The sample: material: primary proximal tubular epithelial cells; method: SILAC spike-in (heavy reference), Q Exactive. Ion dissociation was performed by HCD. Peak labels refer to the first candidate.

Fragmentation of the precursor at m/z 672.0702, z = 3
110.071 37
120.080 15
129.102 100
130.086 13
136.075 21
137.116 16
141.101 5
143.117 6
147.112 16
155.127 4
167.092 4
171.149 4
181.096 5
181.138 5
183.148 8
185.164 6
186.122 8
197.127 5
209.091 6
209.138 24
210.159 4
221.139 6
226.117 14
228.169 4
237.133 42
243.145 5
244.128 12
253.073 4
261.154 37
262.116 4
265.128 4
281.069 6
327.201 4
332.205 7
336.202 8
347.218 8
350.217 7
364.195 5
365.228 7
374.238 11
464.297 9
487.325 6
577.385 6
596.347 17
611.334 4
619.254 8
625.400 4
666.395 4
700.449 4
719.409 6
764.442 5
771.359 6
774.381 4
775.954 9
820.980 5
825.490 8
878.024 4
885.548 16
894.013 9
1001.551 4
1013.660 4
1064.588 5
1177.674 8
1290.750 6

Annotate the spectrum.
y1+ +K 147.112
y2+ +N 261.154
y3+ +I 374.238
y4+ +L 487.325
y8+ 885.548
y11+ +NYK 1290.750
y12++ +F 719.409
y13++ +I 775.954
y14++ +V 825.490
y15++ +H 894.013
y15+++ 596.347
b2+ +KV 228.169
b3+ +H 365.228
b4+ +V 464.297
b5+ +I 577.385
b8+ +FNY 1001.551
b13++ 764.442
b14++ +L 820.980
y1-H2O+ 129.102
y1-NH3+ 130.086
y2-H2O+ 243.145
y2-NH3+ 244.128
b2-H2O+ 210.159
b3-H2O+ 347.218
parent-NH3+++ 666.395
int KG 186.122
int VH-CO 209.138
int VH 237.133
int FN 262.116
int NVL 327.201
int VHV 336.202
int HVI 350.217
immonium H 110.071
immonium F 120.080
immonium Y 136.075

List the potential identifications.
KVHVIFNYKGKNVLINK (secure, 99%)